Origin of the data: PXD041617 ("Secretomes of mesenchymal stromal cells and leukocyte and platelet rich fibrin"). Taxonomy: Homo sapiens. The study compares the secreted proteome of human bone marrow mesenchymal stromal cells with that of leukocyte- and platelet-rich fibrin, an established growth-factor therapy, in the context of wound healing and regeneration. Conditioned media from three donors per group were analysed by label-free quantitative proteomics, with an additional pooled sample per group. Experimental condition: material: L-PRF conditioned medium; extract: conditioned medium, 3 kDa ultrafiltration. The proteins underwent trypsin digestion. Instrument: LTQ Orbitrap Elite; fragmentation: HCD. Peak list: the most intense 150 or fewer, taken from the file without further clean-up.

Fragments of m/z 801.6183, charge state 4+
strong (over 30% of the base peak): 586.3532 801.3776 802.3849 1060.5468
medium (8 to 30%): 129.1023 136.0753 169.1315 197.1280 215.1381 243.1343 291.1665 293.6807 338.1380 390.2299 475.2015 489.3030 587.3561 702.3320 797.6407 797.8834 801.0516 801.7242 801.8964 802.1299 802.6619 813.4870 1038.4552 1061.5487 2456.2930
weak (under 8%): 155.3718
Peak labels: 129.1023 -> y1-H2O, 136.0753 -> Imm-Y, 197.1280 -> internal PV, 215.1381 -> a2, 243.1343 -> b2, 291.1665 -> y3, 293.6807 -> y6++, 390.2299 -> y4, 489.3030 -> y5, 586.3532 -> y6, 587.3561 -> y6 isotope, 702.3320 -> b7, 813.4870 -> y8, 1060.5468 -> y10, 1061.5487 -> y10 isotope
Top candidate: LESDVSAQM(ox)EYC(cam)RTPC(cam)TVSC(cam)NIPVVSGK
P(correct): 90%
Modifications: oxidation on M9, carbamidomethylation on C12, carbamidomethylation on C16 and carbamidomethylation on C20 | Theoretical neutral mass: 3202.4403 Da | Precursor error: +1.2 ppm | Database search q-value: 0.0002 | From protein: Fibrinogen beta chain (FGB, P02675) | Neutral mass: 3202.444 Da | Residues the ladder does not order: L1-E2, S3-A7, Q8-V18, S19-C20, N21-I22, S26-K28